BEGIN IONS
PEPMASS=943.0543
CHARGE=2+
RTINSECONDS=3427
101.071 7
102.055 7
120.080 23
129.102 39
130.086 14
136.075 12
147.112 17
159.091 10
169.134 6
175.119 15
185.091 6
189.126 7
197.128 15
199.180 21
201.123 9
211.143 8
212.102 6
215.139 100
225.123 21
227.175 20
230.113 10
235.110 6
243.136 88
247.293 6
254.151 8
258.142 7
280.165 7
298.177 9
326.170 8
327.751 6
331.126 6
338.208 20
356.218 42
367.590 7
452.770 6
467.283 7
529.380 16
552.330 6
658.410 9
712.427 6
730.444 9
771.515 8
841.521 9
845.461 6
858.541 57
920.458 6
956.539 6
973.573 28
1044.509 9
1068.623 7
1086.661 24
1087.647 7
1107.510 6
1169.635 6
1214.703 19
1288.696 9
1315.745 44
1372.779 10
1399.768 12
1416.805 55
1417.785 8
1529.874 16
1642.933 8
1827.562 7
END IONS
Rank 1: EILLTTQLDSLERLIK, probability 0.99
Mods: none
Calculated monoisotopic mass: 1884.0932 Da
Error: +0.5 ppm
Order not fixed by the main ion series: E1-I2, L11-E12, R13-I15
Assigned peaks: 215.139 = a2, 243.136 = b2, 858.541 = y7, 1416.805 = y12, 1315.745 = y11, 356.218 = b3, 129.102 = y1-H2O, 973.573 = y8, 1086.661 = y9, 225.123 = b2-H2O, 199.180 = int. IL-CO, 338.208 = b3-H2O, 227.175 = int. IL, 1214.703 = y10, 147.112 = y1, 529.380 = y4, 1529.874 = y13, 130.086 = y1-NH3, 1399.768 = y12-NH3, 230.113 = int. TQ, 841.521 = y7-NH3, 201.123 = int. SL, 771.515 = y6, 1068.623 = y9-H2O, 102.055 = a1, 101.071 = immonium Q, 956.539 = y8-NH3, 552.330 = b5-H2O, 212.102 = int. TQ-H2O

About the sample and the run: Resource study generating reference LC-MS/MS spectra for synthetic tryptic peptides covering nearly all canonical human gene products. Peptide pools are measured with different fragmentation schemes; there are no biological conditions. Experimental condition: run type: standard. Fragmentation used: HCD. The peptides are synthetic standards.